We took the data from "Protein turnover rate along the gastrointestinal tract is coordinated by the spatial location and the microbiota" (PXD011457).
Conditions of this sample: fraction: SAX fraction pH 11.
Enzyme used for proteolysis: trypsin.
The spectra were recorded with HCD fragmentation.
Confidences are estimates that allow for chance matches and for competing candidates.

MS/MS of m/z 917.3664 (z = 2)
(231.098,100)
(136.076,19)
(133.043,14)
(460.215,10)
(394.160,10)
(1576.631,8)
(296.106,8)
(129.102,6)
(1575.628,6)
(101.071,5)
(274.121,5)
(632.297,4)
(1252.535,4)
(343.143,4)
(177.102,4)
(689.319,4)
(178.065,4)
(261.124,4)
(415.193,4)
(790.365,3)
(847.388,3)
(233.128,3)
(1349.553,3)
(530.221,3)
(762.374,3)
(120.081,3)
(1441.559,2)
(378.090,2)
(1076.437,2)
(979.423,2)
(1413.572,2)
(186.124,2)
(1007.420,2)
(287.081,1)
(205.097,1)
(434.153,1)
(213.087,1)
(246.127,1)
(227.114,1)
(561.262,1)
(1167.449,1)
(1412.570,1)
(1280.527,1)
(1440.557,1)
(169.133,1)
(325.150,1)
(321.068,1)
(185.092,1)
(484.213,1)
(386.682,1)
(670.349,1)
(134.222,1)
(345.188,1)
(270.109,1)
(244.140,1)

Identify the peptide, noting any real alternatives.
1. SRTDTAGTGC(cam)C(cam)LC(cam)YPD: very high

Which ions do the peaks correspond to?
133.043 = C(cam) immonium, 136.076 = Y immonium, 213.087 = y2-H2O, 227.114 = b2-NH3, 231.098 = y2, 233.128 = int(YP-CO), 244.140 = b2, 246.127 = int(C(cam)L-CO), 261.124 = int(YP), 274.121 = int(C(cam)L), 321.068 = int(C(cam)C(cam)), 345.188 = b3, 378.090 = int(GC(cam)C(cam)), 386.682 = b8-H2O^2+, 394.160 = y3, 415.193 = b9-H2O^2+, 434.153 = int(C(cam)C(cam)L), 460.215 = b4, 561.262 = b5, 632.297 = b6, 689.319 = b7, 762.374 = a8, 790.365 = b8, 847.388 = b9, 979.423 = a10, 1007.420 = b10, 1167.449 = b11, 1252.535 = a12, 1280.527 = b12, 1412.570 = a13, 1440.557 = b13